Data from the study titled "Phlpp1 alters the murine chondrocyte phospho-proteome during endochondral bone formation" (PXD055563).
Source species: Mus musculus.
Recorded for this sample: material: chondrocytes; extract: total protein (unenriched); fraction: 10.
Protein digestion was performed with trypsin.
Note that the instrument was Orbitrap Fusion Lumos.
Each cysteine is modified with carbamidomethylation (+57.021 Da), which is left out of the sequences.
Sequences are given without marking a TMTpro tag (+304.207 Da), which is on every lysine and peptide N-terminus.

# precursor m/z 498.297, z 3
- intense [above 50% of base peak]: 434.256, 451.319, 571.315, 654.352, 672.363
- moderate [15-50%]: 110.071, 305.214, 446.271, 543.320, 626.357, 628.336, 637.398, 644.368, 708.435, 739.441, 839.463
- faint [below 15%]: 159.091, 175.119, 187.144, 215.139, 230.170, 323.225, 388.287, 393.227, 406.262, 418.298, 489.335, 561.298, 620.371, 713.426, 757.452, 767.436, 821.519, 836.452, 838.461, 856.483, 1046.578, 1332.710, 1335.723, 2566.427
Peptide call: EHTLAWK
ID confidence: 99%
Molecular formula: C57[13C]14H111N13[15N]4O17
Explained intensity: 72%
From protein: Trifunctional purine biosynthetic protein adenosine-3 (Gart, Q64737)
Residues: 14-20
Taxon: Mus musculus
Ion assignments: 110.07 is immonium H | 159.09 is immonium W | 187.14 is int TL-CO | 215.14 is int TL | 305.21 is tag ion | 393.23 is b4^2+ | 406.26 is a1 | 434.26 is b1 | 451.32 is y1 | 543.32 is a2 | 571.32 is b2 | 620.37 is y2-NH3 | 637.40 is y2 | 644.37 is a3 | 654.35 is b3-H2O | 672.36 is b3 | 708.44 is y3 | 767.44 is b4-H2O | 821.52 is y4 | 856.48 is b5